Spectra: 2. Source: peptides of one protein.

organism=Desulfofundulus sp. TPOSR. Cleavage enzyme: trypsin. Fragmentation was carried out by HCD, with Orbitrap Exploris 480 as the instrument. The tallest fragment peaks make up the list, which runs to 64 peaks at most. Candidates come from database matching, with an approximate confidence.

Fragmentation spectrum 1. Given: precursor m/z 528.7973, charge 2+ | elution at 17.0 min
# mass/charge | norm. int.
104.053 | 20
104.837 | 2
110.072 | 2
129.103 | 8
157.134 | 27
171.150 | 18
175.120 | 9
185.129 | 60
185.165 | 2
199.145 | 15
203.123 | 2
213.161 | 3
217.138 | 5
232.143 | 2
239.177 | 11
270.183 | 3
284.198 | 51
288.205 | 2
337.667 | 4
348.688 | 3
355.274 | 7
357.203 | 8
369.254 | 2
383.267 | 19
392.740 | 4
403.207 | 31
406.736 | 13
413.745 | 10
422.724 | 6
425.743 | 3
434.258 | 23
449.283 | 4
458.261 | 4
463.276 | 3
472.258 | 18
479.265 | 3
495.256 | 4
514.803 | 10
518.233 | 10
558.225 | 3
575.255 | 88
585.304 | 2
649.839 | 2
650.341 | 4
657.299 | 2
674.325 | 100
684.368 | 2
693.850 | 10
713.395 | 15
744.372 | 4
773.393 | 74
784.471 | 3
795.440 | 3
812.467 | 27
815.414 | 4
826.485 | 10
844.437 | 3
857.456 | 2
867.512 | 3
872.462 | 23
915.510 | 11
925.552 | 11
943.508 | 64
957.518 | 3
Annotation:
175.120 y1
232.143 y2
403.207 y4
518.233 y5
575.255 y6
674.325 y7
337.667 y7^2
773.393 y8
872.462 y9
185.129 b2
284.198 b3
383.267 b4
558.225 y6-NH3
657.299 y7-NH3
157.134 a2
355.274 a4
171.150 int. VV-CO
185.165 int. LV-CO
199.145 int. VV
213.161 int. LV
Candidate: ALVVVGDGNGR
Posterior probability: 99%

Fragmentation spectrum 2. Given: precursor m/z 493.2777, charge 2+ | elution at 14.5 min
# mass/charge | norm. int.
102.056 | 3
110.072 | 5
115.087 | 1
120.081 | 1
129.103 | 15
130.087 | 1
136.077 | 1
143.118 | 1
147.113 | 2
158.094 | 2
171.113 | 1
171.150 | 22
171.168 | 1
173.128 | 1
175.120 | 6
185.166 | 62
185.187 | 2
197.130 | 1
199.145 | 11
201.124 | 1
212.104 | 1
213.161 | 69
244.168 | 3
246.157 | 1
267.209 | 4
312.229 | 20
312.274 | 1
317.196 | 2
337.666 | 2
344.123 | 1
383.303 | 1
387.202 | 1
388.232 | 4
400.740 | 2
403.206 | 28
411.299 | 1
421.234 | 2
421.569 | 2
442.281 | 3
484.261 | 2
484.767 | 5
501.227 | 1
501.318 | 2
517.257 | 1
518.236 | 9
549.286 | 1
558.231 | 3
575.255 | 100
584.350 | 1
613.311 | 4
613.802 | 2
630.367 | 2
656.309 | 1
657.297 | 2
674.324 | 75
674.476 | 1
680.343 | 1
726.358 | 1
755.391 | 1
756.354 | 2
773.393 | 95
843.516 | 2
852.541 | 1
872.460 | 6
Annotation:
175.120 y1
403.206 y4
518.236 y5
575.255 y6
674.324 y7
337.666 y7^2
773.393 y8
387.202 y8^2
872.460 y9
213.161 b2
312.229 b3
411.299 b4
158.094 y1-NH3
558.231 y6-NH3
656.309 y7-H2O
657.297 y7-NH3
185.166 a2
383.303 a4
484.767 p-NH3^2
171.150 int. VV-CO
199.145 int. VV
344.123 int. GDGN
Candidate: LVVVGDGNGR
Posterior probability: 99%

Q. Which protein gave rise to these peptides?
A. Small ribosomal subunit protein uS5 (rpsE, A0A1M6G9G6, Desulfofundulus thermosubterraneus).

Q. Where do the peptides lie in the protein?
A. ALVVVGDGNGR (35-45), LVVVGDGNGR (36-45).

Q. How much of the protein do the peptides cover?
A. The covered part amounts to 11 of 166 residues (7%).